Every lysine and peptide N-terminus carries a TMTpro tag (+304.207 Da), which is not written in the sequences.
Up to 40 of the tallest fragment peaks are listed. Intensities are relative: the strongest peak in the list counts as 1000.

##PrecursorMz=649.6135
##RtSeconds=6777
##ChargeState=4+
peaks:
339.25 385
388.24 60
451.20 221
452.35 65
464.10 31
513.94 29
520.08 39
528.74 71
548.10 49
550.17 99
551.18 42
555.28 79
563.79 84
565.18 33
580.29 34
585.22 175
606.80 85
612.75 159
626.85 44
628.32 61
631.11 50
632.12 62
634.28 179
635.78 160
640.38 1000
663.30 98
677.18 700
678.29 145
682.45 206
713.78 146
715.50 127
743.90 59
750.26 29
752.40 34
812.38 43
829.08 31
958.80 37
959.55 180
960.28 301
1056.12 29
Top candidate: TTSDFAEITTDKPEK
Assignment confidence: very high, 99%
Could also be: none found
Mods: only the fixed ones | Elemental formula: C96[13C]21H190N20[15N]6O38 | Monoisotopic mass: 2594.4261 Da | Error: -0.5 ppm | Share of listed intensity explained: 51% | Peptide ends: one end was not made by the enzyme | Stretches of unproven order: T1-E7
Peaks accounted for:
  677.18 y3
  339.25 y3 2+
  960.28 b12 2+
  451.20 y1
  585.22 b8 2+
  635.78 b9 2+
  612.75 y5 2+
  713.78 y7 2+
  678.29 y3 isotope
  663.30 y6 2+
  528.74 b7 2+
  452.35 y1 isotope
  743.90 b11 2+
  626.85 b9-H2O 2+
  580.29 y2

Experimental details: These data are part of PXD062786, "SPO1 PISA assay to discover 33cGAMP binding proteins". Origin (species): Bacillus phage SPO1. Conditions of this sample: material: phage-infected cell lysate; extract: soluble protein after heat treatment (PISA); multiplexed conditions: buffer control, 3′3′-cGAMP 200 µM, 3′3′-cGG 200 µM; heat gradient 48–58 °C. Digestion was done with trypsin. The measurements used Orbitrap Eclipse as the mass spectrometer and CID for fragmentation. Fragment m/z values are accurate only to about 0.5.